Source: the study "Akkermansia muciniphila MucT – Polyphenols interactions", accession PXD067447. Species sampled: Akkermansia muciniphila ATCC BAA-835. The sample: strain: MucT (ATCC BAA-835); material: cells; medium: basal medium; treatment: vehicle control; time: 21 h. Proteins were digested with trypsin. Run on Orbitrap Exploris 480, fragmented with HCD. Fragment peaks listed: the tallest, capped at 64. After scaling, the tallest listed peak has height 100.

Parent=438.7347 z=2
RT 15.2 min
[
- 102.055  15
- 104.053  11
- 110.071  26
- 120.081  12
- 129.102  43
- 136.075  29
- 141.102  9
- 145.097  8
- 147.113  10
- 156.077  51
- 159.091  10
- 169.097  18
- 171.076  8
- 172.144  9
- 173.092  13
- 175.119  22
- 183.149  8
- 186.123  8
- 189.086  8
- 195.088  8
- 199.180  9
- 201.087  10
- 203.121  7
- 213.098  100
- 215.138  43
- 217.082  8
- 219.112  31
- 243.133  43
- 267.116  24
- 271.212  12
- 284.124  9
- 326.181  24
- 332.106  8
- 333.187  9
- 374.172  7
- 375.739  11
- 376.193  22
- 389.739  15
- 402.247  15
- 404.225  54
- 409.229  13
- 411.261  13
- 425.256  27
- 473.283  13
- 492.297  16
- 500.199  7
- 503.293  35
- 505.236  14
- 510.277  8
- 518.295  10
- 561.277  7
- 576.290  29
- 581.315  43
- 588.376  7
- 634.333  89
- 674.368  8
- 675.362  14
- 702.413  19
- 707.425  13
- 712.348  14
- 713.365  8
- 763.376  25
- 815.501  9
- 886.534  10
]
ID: LEMVAASR 99%
PTMs: none
Theoretical neutral mass: 875.4535 Da
Mass error: +1.5 ppm
Backbone bonds with an ion: 6 of 7
Protein's organism: Akkermansia muciniphila
Observed mass: 875.455 Da
Stretches of unproven order: A6-S7
Peak annotations:
mz,ion
175.12,y1
333.19,y3
404.23,y4
503.29,y5
634.33,y6
763.38,y7
243.13,b2
374.17,b3
215.14,a2
102.06,immonium E
104.05,immonium M
Likely co-fragmented peptide: TDDPALNAELKK, charge 3, m/z 438.90; its peaks: y1 147.11, b2 217.08, b3 332.11, b5 500.20, y6 702.41, y7 815.50, y8 886.53